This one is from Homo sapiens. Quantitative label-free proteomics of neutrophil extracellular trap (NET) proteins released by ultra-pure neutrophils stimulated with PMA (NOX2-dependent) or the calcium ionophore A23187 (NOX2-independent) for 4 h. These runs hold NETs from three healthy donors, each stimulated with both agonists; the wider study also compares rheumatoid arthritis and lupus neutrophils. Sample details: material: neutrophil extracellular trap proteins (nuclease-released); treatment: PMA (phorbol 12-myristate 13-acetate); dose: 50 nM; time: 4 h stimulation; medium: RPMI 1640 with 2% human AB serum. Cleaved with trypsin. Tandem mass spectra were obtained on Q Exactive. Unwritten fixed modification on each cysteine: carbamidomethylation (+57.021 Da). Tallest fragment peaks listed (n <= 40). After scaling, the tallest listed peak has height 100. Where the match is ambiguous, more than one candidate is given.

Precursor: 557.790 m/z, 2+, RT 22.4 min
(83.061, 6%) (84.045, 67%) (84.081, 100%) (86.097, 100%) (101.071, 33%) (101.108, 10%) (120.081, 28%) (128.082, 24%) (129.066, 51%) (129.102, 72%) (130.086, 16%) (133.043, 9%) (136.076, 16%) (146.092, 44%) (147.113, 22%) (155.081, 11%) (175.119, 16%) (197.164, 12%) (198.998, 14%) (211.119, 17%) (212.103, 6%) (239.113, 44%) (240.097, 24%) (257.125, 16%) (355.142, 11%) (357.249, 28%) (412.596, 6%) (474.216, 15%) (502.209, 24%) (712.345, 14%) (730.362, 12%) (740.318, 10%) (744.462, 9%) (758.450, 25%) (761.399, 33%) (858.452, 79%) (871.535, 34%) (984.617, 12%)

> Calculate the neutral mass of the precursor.
1113.565 Da [(m/z − 1.00728) × 2].

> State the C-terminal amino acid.
That is lysine (K).

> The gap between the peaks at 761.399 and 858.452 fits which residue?
The match is proline (P): gap 97.053, residue mass 97.053.

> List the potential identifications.
QQPPCFPLK, probability 0.99

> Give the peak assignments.
ion	m/z
immonium L/I	86.097
immonium K-NH3	84.081
y7	858.452
y1-H2O	129.102
immonium Q-NH3	84.045
b2-H2O	239.113
y6	761.399
a1	101.071
y3	357.249
immonium F	120.081
b2-NH3	240.097
int. PPCF	502.209
y1	147.113
y1-NH3	130.086
b2	257.125
int. PPCFPL	712.345
int. PPC	355.142
b6-H2O	740.318
immonium K	101.108
immonium C(cam)	133.043

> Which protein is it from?
Myeloperoxidase (MPO, P05164), residues 287 to 295.

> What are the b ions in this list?
b2.

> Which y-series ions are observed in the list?
y1, y3, y6 and y7.